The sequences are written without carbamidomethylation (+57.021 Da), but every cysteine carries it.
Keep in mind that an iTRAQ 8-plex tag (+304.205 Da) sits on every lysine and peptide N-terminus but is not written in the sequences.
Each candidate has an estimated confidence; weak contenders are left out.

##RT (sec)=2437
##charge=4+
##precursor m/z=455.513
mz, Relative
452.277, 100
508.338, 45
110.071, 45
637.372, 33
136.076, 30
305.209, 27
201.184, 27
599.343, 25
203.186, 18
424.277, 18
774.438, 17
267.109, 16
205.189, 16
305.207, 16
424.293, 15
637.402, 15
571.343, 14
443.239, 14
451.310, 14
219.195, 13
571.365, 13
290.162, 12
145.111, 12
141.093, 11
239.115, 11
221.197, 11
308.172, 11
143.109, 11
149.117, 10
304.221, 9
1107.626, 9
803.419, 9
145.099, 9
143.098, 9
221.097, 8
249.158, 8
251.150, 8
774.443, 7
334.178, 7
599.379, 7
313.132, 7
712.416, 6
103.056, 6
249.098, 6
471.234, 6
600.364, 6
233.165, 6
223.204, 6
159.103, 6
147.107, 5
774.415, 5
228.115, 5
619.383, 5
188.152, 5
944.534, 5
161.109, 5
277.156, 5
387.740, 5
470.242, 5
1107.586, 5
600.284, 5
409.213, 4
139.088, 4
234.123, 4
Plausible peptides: {"FFLYGLHEGK": "confident"}
PTMs: only the fixed ones
Theoretical neutral mass: 1818.0290 Da
Explained intensity: 47%
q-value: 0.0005
Peak assignments: [(452.28, "b1"), (508.34, "y2"), (110.07, "imm H"), (637.37, "y3"), (136.08, "imm Y"), (305.21, "tag ion"), (599.34, "b2"), (424.29, "a1"), (451.31, "y1"), (571.37, "a2"), (1107.63, "y7"), (251.15, "int. LH"), (774.44, "y4"), (712.42, "b3"), (471.23, "int. YGLH"), (619.38, "y3-H2O"), (944.53, "y6")]

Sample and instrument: Sampled organism(s): Felis catus. The sample: time: 7 days post-infection. The protease here was trypsin. Acquisition instrument: TripleTOF 5600.